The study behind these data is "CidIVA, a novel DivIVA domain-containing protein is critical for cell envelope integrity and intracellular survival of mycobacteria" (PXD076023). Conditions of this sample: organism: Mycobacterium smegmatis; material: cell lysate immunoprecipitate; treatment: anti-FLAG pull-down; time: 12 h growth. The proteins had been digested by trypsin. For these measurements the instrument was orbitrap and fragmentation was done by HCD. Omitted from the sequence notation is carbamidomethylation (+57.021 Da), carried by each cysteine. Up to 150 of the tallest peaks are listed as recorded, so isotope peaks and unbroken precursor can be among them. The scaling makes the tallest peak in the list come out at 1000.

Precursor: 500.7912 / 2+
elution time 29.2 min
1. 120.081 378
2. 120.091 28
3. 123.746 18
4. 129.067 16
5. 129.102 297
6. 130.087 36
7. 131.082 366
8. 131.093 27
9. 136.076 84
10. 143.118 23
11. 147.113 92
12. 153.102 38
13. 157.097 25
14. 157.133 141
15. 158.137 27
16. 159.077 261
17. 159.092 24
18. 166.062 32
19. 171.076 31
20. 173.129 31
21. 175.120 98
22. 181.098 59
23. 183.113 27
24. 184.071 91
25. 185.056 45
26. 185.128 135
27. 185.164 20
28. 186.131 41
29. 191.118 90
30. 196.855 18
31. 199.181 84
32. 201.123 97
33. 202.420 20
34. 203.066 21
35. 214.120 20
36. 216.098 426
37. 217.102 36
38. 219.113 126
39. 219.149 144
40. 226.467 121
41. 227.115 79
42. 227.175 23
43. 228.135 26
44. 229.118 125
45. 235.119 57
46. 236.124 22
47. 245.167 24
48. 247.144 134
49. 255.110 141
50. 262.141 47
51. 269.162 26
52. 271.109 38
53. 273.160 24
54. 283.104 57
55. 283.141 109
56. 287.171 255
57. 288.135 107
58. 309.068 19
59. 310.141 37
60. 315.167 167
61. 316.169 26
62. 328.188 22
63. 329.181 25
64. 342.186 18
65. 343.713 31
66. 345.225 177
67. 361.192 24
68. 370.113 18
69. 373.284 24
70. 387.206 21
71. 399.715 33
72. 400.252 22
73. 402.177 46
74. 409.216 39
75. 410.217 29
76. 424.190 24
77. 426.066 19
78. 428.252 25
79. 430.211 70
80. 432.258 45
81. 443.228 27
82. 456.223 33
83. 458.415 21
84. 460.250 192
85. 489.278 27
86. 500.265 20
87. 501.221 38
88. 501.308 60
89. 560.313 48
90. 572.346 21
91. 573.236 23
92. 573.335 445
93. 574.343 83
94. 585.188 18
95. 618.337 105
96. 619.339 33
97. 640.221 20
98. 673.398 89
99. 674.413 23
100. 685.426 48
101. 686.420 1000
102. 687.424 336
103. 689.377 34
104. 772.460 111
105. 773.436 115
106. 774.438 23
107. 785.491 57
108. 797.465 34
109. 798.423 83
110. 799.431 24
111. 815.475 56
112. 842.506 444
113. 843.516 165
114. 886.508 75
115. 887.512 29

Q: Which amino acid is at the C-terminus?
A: Arginine, written R.

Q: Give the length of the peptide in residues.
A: Its length is 10 residues.

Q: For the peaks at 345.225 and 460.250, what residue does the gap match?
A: The residue mass of aspartate (D) is 115.027, which matches the gap of 115.025.

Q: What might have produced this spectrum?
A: SAGVIIDAVR - 99%

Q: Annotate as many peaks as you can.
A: 129.067 AG internal; 129.102 GV-CO internal; 131.082 a2; 157.097 GV internal; 159.077 b2; 175.120 y1; 199.181 II-CO internal; 201.123 ID-CO internal; 216.098 b3; 217.102 b3 13C; 227.175 II internal; 228.135 AGV internal; 229.118 ID internal; 287.171 y5++; 315.167 b4; 316.169 b4 13C; 343.713 y6++; 345.225 y3; 428.252 b5; 443.228 y4-NH3; 460.250 y4; 573.335 y5; 574.343 y5 13C; 686.420 y6; 687.424 y6 13C; 785.491 y7; 842.506 y8; 843.516 y8 13C